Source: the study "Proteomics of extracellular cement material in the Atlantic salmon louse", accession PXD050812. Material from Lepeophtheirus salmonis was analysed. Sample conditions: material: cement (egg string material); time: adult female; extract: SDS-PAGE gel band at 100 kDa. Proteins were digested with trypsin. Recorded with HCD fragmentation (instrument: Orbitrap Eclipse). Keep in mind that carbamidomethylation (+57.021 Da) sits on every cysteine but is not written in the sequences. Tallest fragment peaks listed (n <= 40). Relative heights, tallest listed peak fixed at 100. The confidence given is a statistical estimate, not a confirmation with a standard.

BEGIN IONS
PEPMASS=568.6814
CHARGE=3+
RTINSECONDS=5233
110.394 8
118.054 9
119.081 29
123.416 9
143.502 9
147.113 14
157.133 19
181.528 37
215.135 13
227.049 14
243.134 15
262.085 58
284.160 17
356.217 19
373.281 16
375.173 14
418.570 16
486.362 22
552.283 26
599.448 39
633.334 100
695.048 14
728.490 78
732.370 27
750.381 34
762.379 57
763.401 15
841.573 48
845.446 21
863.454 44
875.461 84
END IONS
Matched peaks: {"147.113": "y1", "373.281": "y3", "486.362": "y4", "599.448": "y5", "728.490": "y6", "841.573": "y7", "552.283": "b5", "750.381": "b7", "863.454": "b8", "732.370": "b7-H2O", "845.446": "b8-H2O", "157.133": "a2", "243.134": "int IE", "356.217": "int LIE"}
Best match: AIEHTPTLIELLLLK 0.99
Monoisotopic mass: 1703.0233 Da; Precursor error: -0.5 ppm; Bond coverage: 8 of 14; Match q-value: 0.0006